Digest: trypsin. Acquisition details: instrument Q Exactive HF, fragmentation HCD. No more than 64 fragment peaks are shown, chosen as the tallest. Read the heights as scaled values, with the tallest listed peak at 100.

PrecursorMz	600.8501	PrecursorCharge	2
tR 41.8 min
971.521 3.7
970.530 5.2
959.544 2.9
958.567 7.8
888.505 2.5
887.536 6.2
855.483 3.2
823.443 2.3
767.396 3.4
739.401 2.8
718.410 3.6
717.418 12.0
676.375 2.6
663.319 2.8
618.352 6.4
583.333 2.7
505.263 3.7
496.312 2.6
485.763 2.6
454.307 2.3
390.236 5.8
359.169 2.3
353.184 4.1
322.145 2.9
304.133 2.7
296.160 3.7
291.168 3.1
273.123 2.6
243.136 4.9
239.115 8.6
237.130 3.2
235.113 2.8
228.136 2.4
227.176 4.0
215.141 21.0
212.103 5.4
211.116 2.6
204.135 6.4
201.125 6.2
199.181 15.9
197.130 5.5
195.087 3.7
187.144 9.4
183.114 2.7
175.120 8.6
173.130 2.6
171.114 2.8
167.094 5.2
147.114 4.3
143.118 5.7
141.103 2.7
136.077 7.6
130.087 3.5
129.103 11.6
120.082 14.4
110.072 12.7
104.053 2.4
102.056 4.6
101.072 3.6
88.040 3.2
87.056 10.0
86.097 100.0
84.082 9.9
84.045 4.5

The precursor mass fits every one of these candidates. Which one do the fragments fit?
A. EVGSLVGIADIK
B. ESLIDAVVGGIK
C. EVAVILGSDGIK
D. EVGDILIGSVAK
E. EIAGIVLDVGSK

Option E: EIAGIVLDVGSK. The counts of b and y ions that match are 1 for A, 1 for B, 1 for C, 1 for D and 9 for E.

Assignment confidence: confident
What each peak is:
147.114,y1
291.168,y3
390.236,y4
505.263,y5
618.352,y6
717.418,y7
887.536,y9
958.567,y10
243.136,b2
129.103,y1-H2O
130.087,y1-NH3
296.160,b3-H2O
353.184,b4-H2O
102.056,a1
215.141,a2
143.118,GI-CO internal
171.114,GI internal
84.045,immonium E-H2O
84.082,immonium K-NH3
86.097,immonium L/I
88.040,immonium D